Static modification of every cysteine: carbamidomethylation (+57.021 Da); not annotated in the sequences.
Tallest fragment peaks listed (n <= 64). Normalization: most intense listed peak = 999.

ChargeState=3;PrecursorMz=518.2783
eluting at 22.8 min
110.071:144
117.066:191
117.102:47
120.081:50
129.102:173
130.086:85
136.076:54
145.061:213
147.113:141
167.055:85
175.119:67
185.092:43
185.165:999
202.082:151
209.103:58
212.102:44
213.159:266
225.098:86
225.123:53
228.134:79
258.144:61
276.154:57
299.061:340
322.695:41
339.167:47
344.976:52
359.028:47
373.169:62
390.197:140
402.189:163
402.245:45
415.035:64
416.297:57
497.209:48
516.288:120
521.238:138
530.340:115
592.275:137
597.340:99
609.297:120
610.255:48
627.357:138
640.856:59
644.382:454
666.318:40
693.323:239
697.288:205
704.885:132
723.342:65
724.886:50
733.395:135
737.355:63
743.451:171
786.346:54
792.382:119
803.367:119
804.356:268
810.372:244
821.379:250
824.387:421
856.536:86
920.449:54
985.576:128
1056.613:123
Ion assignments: {"110.071": "imm(H)", "117.066": "a(2)", "129.102": "y(1)-H2O", "130.086": "y(1)-NH3", "145.061": "b(2)", "147.113": "y(1)", "202.082": "b(3)", "322.695": "y(5)++", "416.297": "y(3)", "497.209": "b(6)", "530.340": "y(4)", "597.340": "y(10)++", "627.357": "y(5)-NH3", "640.856": "y(11)++", "644.382": "y(5)", "697.288": "b(8)", "704.885": "y(13)++", "724.886": "y(14)-NH3++", "733.395": "y(14)++", "743.451": "y(6)", "810.372": "b(9)", "856.536": "y(7)", "985.576": "y(8)", "1056.613": "y(9)"}
First choice: SGGASHAELVNNLRK
ID confidence: firm
Formula: C64H109N23O22
Backbone bonds with an ion: 13 of 14
Protein match: Protein-L-isoaspartate(D-aspartate) O-methyltransferase (PCMT1, A0A671V9N5)
Order not fixed by the main ion series: L13-R14

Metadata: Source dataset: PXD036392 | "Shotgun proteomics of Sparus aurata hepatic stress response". This one is from Sparus aurata. The sample: material: liver; trial: overcrowding; time: 54 days. Enzymatic digestion was performed using trypsin. What were the spectra measured on? Q Exactive.